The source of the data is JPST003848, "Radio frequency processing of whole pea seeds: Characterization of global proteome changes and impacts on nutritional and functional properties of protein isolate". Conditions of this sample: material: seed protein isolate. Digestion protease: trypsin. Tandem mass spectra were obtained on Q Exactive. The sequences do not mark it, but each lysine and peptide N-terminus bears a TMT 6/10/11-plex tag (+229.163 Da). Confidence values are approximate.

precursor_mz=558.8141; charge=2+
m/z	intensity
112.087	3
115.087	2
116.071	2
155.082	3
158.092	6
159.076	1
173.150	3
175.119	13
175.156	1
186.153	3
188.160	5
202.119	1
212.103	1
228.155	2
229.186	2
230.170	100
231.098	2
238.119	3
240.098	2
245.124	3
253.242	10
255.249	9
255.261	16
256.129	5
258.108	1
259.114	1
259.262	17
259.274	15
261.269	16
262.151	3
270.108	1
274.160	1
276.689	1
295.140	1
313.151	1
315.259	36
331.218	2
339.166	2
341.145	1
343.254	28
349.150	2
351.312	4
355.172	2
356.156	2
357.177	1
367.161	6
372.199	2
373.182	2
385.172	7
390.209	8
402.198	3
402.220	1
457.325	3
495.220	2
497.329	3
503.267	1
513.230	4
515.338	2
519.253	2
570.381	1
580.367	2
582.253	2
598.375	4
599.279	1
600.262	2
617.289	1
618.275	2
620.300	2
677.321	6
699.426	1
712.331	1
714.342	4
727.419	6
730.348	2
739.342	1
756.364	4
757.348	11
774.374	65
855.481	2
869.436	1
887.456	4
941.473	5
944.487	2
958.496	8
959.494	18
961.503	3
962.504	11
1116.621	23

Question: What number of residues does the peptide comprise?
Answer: 8 residues in total.

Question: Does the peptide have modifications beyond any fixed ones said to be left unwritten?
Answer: None.

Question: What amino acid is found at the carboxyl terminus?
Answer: Arginine, R.

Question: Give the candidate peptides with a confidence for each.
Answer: IPGTEQSR (confident)

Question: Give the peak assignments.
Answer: immonium R-NH3 (112.087); y1-NH3 (158.092); y1 (175.119); whole tag (230.170); int. PGT-H2O (238.119); y2-NH3 (245.124); int. PGT (256.129); y2 (262.151); a1 (315.259); y6^2+ (339.166); b1 (343.254); y3-H2O (372.199); y3-NH3 (373.182); int. PGTE (385.172); y3 (390.209); b3 (497.329); int. PGTEQ (513.230); y4 (519.253); a4 (570.381); b4-H2O (580.367); b4 (598.375); int. PGTEQS (600.262); y5 (620.300); y6 (677.321); a5 (699.426); b5 (727.419); y7-H2O (756.364); y7-NH3 (757.348); y7 (774.374); b6 (855.481); parent (1116.621)

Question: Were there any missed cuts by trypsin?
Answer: No.

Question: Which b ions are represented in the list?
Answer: b1, b3, b4, b5 and b6.

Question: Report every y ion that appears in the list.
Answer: y1, y2, y3, y4, y5, y6 and y7.